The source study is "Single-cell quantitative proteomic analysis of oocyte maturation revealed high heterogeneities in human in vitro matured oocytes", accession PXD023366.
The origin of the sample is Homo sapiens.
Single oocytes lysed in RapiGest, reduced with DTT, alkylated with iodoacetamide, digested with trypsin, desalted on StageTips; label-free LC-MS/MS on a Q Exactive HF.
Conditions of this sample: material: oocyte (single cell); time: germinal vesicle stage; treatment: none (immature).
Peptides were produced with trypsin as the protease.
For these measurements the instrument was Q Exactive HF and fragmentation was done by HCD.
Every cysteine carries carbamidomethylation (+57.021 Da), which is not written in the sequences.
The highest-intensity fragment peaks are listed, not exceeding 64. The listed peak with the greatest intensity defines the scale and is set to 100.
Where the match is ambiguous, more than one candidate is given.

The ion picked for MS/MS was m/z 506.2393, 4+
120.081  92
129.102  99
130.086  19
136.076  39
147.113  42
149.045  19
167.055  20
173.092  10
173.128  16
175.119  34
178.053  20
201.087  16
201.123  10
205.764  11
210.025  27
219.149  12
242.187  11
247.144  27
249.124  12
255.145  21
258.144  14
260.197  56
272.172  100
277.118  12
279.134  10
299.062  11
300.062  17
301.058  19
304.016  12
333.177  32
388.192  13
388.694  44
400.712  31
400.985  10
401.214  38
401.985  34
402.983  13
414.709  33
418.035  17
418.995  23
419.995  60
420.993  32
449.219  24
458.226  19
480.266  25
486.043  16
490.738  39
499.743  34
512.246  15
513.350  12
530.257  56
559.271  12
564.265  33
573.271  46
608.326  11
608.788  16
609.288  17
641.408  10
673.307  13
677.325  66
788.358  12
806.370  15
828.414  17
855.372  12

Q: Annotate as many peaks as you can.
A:
| m/z | ion |
|---|---|
| 120.08 | b2-NH3²⁺ |
| 136.08 | imm Y |
| 173.09 | internal EA-CO |
| 175.12 | y1 |
| 201.09 | internal EA |
| 249.12 | internal EF-CO |
| 255.15 | y2-NH3 |
| 272.17 | y2 |
| 277.12 | internal EF |
| 333.18 | b6²⁺ |
| 401.21 | y3 |
| 414.71 | b7²⁺ |
| 449.22 | b8-H2O²⁺ |
| 458.23 | b8²⁺ |
| 480.27 | b4 |
| 499.74 | b9-H2O²⁺ |
| 512.25 | y4-H2O |
| 530.26 | y4 |
| 564.27 | b10-H2O²⁺ |
| 573.27 | b10²⁺ |
| 608.33 | b5 |
| 608.79 | b11²⁺ |
| 609.29 | b11²⁺ 13C |
| 673.31 | b12²⁺ |
| 677.33 | y5 |
| 788.36 | y6-H2O |
| 806.37 | y6 |
| 828.41 | b7 |

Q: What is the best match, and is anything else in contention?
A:
#1 RVSHQGYSTEAEFEEPR | 99%

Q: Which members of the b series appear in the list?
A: b4, b5, b6, b7, b8, b10, b11 and b12.

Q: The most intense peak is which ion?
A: The peak at m/z 272.172 comes from y2, that is, the last 2 residues (PR), charge 1+.